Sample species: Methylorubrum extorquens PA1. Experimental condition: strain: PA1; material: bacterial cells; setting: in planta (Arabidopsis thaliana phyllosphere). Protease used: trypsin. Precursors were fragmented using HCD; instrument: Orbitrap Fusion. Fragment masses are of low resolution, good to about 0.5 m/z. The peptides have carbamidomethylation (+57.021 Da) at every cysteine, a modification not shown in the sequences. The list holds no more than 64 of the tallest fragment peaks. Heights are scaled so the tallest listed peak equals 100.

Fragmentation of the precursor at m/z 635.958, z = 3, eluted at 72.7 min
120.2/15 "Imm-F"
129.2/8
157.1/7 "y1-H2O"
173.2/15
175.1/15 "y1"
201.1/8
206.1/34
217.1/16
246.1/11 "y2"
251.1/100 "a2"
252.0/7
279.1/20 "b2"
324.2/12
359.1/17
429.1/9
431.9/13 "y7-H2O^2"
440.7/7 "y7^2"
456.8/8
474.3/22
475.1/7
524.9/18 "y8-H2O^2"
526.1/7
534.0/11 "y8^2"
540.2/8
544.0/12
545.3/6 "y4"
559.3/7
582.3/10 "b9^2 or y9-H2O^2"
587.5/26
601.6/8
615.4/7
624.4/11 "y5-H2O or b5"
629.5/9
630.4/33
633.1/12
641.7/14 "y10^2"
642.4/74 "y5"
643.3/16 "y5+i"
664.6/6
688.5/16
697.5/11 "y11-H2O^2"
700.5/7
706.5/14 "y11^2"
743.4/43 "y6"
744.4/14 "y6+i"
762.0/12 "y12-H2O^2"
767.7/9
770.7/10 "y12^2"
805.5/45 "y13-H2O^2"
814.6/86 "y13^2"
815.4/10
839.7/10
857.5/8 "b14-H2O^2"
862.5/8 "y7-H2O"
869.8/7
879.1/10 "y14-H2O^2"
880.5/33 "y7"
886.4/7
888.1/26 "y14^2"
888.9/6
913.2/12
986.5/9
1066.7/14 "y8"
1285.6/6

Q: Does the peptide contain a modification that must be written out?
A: No modification to report.

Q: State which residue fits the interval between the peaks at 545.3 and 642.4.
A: The match is proline (P): gap 97.1, residue mass 97.1.

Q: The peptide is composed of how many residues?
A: 15 residues long.

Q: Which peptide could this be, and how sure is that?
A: MFSEETDWHTPWLAR (prob. 99%)